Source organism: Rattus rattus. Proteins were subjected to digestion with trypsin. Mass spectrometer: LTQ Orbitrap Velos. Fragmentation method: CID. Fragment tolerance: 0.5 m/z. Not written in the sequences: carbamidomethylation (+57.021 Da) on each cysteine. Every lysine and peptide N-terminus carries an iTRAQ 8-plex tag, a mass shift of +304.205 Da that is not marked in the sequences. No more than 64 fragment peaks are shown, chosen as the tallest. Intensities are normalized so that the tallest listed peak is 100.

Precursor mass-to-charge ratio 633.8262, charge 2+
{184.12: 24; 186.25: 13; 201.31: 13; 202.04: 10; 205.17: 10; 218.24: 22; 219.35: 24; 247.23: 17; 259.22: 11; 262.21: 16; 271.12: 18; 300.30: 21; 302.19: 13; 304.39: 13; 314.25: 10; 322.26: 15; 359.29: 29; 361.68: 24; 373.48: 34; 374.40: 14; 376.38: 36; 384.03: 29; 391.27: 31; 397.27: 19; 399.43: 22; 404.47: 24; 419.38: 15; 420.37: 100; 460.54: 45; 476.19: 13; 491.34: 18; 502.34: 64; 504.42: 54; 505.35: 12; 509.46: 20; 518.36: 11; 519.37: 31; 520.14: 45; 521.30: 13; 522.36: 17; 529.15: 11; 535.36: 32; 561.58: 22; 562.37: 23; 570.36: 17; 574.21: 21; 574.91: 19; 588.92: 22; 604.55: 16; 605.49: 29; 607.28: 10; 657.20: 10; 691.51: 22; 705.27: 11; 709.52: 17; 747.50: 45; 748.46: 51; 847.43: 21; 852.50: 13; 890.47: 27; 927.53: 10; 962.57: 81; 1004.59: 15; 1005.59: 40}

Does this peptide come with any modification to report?
No reportable modification.

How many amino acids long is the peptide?
Length: 8 residues.

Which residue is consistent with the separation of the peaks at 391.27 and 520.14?
The gap comes to 128.87. The residue that fits is glutamate (E), residue mass 129.04.

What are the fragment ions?
| m/z | ion |
|---|---|
| 262.21 | y2 |
| 391.27 | y3 |
| 420.37 | b1 |
| 491.34 | a2 |
| 519.37 | b2 |
| 520.14 | y4 |
| 521.30 | y4+i |
| 604.55 | a3 |
| 747.50 | b4 |
| 748.46 | y6 |
| 847.43 | y7 |
| 1005.59 | b6 |

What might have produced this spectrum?
DVLDEESR (strong, 90%)

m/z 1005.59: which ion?
The ion observed at m/z 1005.59 is b6. It represents the first 6 residues (DVLDEE), charge 1+.

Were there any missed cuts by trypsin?
Missed sites: 0.

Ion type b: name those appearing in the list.
b1, b2, b4 and b6.

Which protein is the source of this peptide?
Sorting nexin-16 (Snx16, P57769, Rattus norvegicus), residues 306 to 313.